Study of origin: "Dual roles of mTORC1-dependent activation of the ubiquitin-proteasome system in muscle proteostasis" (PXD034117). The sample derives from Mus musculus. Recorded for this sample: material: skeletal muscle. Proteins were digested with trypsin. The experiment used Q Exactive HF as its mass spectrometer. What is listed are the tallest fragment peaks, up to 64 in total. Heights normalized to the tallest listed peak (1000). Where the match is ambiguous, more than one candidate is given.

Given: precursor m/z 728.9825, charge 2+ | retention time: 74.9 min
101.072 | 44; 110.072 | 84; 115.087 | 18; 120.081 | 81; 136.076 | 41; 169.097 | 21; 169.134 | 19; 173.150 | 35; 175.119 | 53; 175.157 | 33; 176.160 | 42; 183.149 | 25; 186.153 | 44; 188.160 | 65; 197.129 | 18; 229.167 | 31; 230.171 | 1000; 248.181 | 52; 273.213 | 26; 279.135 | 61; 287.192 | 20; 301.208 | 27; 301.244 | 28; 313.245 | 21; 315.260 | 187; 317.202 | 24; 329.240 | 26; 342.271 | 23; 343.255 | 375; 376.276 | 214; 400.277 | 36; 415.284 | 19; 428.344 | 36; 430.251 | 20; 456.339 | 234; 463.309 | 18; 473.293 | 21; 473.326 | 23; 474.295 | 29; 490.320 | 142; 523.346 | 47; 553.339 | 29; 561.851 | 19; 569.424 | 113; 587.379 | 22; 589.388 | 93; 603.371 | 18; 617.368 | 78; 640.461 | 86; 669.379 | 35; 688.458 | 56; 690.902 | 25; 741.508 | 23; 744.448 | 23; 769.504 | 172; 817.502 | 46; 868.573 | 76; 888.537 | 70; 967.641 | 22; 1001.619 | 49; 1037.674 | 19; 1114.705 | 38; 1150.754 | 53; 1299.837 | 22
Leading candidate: [TMT6plex]-IIIAEVVNK[TMT6plex]
Posterior probability: 0.99
PTMs: a TMT 6/10/11-plex tag on the N-terminus and a TMT 6/10/11-plex tag on K9 | Molecular formula: C62[13C]8H123N13[15N]2O17 | Calculated monoisotopic mass: 1455.9430 Da | Mass error: +5.1 ppm | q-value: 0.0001 | Organism: Mus musculus
Explained peaks: 230.17 whole tag, 343.26 b1, 456.34 b2, 376.28 y1, 315.26 a1, 769.50 b5, 490.32 y2, 569.42 b3, 589.39 y3, 640.46 b4, 868.57 b6, 888.54 y6, 688.46 y4, 1001.62 y7, 817.50 y5, 1114.71 y8, 428.34 a2, 741.51 a5, 967.64 b7, 473.29 y2-NH3